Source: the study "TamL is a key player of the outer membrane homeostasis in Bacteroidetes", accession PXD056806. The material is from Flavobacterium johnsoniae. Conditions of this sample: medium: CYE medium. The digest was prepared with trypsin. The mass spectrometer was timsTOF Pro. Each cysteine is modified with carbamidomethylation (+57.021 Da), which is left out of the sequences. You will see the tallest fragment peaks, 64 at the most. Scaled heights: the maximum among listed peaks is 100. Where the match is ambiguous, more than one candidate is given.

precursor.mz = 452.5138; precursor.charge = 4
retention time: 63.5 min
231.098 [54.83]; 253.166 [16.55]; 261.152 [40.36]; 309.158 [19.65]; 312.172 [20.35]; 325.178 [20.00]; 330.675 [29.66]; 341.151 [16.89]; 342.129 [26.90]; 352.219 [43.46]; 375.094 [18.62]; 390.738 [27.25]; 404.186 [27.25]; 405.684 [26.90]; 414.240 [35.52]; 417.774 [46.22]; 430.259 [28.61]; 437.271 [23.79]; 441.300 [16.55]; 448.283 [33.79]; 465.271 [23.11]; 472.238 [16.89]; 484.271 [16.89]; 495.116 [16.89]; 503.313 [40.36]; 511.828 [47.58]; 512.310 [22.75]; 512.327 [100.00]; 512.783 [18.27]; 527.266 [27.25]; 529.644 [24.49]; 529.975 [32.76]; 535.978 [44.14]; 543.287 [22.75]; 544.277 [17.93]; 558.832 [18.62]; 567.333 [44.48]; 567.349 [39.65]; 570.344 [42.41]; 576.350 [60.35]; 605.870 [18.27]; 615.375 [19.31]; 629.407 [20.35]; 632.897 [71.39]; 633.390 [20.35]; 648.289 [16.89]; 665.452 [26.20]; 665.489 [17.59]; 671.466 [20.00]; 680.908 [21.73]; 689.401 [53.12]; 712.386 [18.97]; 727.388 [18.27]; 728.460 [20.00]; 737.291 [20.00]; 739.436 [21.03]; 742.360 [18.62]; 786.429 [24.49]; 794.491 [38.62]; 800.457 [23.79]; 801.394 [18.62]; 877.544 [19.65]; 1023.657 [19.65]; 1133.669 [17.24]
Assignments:
261.152,y2
414.240,b4
465.271,y12^3
472.238,LQTE internal
503.313,y9-NH3^2
511.828,y9^2
543.287,b5
567.349,y10-H2O^2
576.350,y10^2
632.897,y11^2
739.436,y13-NH3^2
1133.669,y10-H2O
Hits: {"ALQTELEGLLRPKPNK": "90%"}
Monoisotopic mass: 1806.0363 Da; Intensity explained: 24%; Organism: Flavobacterium johnsoniae; Stretches of unproven order: A1-T4, G8-P14, N15-K16